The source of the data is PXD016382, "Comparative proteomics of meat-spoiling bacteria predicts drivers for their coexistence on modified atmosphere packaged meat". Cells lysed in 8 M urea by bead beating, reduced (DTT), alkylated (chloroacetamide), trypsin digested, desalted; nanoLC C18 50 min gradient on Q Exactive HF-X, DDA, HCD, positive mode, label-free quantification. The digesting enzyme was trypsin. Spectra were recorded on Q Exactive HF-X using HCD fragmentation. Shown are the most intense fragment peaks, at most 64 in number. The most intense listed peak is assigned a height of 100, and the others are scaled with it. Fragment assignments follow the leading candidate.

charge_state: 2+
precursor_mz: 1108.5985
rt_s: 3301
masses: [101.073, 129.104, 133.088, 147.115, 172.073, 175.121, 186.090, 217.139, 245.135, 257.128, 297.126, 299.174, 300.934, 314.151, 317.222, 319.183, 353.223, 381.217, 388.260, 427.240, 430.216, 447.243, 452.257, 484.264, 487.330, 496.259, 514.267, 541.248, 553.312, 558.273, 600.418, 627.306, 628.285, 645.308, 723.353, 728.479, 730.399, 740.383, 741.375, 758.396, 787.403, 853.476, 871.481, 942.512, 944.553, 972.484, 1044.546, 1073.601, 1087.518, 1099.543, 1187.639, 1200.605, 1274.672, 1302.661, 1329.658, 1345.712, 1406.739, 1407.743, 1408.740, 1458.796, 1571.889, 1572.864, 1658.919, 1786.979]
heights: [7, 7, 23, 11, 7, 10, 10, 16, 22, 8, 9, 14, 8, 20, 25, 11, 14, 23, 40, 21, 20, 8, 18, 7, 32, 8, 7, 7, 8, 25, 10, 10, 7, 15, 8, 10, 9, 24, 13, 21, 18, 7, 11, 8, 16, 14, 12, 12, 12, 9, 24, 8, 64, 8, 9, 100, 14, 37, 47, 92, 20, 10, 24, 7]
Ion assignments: 101.073 -> imm Q, 129.104 -> y1-H2O, 147.115 -> y1, 186.090 -> internal GQ, 217.139 -> a2, 245.135 -> b2, 257.128 -> internal QQ, 299.174 -> internal LGQ, 314.151 -> internal GQQ, 317.222 -> y3, 388.260 -> y4, 430.216 -> b4, 487.330 -> y5, 541.248 -> b5-NH3, 558.273 -> b5, 600.418 -> y6, 627.306 -> b6-H2O, 628.285 -> b6-NH3, 645.308 -> b6, 728.479 -> y7, 730.399 -> a7, 740.383 -> b7-H2O, 741.375 -> b7-NH3, 758.396 -> b7, 853.476 -> b8-H2O, 871.481 -> b8, 942.512 -> b9, 944.553 -> y9, 1073.601 -> y10, 1187.639 -> y11, 1274.672 -> y12, 1345.712 -> y13, 1458.796 -> y14, 1571.889 -> y15, 1658.919 -> y16, 1786.979 -> y17
Match: MLGQQSIIASNESEQIVAGLK (0.99)
Monoisotopic mass: 2215.1518 Da | Error: +13.8 ppm | Intensity explained: 66% | Bonds covered: 16 of 20 | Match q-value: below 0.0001 | From protein: Argininosuccinate lyase (argH, A0AB35FWX6) | Residues: 46-66 | Protein's organism: Leuconostoc gelidum | Measured neutral mass: 2215.182 Da